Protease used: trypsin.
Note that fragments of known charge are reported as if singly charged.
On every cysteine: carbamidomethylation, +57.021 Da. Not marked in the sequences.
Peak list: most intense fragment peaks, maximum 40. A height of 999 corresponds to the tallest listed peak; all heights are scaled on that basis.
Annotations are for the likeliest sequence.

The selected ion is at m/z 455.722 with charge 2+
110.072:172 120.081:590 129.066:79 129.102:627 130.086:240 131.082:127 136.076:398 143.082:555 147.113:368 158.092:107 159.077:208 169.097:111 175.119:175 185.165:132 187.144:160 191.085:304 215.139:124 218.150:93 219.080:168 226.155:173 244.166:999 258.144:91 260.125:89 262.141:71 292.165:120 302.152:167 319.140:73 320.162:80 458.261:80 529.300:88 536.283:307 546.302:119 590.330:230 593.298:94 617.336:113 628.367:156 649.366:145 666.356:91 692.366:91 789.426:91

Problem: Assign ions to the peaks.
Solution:
y1 +K	147.113
y2 +D	262.141
y5 +AM[+15.9949]L	593.298
y6 +V	692.366
b2 +SM	219.080
y1-H2O	129.102
y1-NH3	130.086
y4-CH4SO	458.261
y5-CH4SO	529.300
y6-CH4SO	628.367
a2	191.085

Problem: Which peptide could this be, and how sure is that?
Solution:
- SMVAM[+15.9949]LDK: 99%

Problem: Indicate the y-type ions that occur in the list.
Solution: y1, y2, y5 and y6.

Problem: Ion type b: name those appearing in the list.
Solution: b2.

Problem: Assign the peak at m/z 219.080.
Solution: The signal at m/z 219.080 corresponds to b2, namely the first 2 residues (SM), charge 1+.

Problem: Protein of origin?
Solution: Calpain-A isoform X1 (LOC118276629, A0A9R0DYT5, Spodoptera frugiperda), residues 848 to 855; it is shared, with other genes numbering 1.